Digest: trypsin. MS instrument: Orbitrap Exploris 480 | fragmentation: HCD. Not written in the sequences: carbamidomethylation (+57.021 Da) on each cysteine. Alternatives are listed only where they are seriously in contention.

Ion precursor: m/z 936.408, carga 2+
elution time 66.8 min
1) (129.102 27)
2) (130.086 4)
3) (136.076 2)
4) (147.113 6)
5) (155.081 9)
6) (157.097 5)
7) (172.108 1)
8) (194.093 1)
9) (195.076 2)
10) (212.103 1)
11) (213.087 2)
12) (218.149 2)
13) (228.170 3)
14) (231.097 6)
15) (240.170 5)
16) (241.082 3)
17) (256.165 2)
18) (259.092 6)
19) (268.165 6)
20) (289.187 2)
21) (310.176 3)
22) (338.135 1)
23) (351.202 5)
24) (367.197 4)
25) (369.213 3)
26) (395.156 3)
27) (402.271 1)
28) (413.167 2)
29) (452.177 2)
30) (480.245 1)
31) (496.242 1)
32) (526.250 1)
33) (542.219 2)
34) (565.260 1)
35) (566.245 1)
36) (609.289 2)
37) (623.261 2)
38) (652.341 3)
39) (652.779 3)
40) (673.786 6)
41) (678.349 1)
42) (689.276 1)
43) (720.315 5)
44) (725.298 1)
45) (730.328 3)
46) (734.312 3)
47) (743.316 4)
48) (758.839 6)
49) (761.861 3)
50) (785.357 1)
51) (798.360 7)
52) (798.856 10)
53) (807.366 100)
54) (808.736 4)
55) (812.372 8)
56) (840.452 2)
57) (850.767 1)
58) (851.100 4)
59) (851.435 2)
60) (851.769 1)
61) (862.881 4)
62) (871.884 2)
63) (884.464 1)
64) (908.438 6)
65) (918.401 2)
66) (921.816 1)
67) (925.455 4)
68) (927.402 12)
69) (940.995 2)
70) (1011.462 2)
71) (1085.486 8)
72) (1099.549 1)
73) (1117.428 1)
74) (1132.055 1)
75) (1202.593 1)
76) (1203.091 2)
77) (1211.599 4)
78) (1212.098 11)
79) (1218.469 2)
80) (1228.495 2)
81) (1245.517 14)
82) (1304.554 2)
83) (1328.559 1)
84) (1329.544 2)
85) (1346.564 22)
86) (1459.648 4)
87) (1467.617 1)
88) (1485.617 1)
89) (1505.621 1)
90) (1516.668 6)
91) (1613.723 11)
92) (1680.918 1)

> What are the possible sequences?
* EEPGLTCCICREGYK, 99%

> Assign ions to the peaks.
{"807.366": "y13 2+", "129.102": "y1-H2O", "1346.564": "y10", "1245.517": "y9", "927.402": "precursor-H2O 2+", "1613.723": "y13", "798.856": "y13-NH3 2+", "155.081": "int PG", "1085.486": "y8", "812.372": "y6", "798.360": "y13-H2O 2+", "758.839": "y12 2+", "268.165": "int PGL", "231.097": "a2", "673.786": "y10 2+", "1516.668": "y12", "147.113": "y1", "259.092": "b2", "367.197": "y3", "925.455": "y7", "130.086": "y1-NH3", "862.881": "y14-H2O 2+", "1459.648": "y11", "730.328": "y11 2+", "652.341": "y5", "241.082": "b2-H2O", "369.213": "int PGLT", "310.176": "y2", "395.156": "b4-H2O", "1329.544": "y10-NH3", "871.884": "y14 2+", "136.076": "immonium Y", "623.261": "y9 2+", "413.167": "b4", "1228.495": "y9-NH3", "609.289": "b6-H2O", "496.242": "y4", "526.250": "b5", "338.135": "b3-H2O", "689.276": "int PGLTCC", "1505.621": "b12", "1328.559": "y10-H2O"}

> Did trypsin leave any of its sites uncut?
1 left uncut: after R11.

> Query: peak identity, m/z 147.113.
It is y1 at m/z 147.113: the last residue (K), charge 1+.